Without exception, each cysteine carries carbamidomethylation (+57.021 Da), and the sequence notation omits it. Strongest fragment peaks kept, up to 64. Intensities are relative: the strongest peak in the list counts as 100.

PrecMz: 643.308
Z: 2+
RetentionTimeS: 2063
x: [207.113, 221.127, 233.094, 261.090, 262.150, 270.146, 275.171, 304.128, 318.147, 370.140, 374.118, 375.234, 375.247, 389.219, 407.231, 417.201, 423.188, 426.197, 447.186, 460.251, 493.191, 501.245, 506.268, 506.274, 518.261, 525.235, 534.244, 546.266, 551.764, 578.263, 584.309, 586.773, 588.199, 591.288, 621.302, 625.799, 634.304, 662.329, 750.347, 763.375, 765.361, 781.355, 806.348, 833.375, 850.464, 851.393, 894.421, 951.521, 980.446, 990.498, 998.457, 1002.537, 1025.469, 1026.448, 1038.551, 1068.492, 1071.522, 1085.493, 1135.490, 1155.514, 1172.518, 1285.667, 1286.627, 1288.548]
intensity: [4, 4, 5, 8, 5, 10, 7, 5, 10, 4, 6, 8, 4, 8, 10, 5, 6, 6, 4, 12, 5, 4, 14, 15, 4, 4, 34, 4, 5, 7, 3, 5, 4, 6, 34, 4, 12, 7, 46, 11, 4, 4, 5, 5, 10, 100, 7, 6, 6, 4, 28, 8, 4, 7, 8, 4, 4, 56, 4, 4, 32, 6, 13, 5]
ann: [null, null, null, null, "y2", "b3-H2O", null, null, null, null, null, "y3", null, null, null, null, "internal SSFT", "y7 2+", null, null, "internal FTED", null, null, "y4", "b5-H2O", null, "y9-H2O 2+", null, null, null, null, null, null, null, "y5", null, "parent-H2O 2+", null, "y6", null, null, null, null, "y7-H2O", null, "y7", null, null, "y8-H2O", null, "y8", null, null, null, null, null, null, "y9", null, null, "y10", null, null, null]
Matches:
  LSSFTEDMISR 0.99
Modified residues: none; Monoisotopic mass: 1284.6020 Da; Matched intensity: 59%; Backbone bonds with an ion: 9 of 10; From protein: GntR-family transcriptional regulator (CCNA_00454, A0A0H3C5X5); Taxon: Caulobacter vibrioides

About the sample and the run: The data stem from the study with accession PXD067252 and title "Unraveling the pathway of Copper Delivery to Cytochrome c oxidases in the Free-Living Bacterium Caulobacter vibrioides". Organism(s): Caulobacter vibrioides NA1000. Conditions of this sample: strain: NA1000; material: whole cells. Digestion protease: trypsin. The instrument was timsTOF Pro.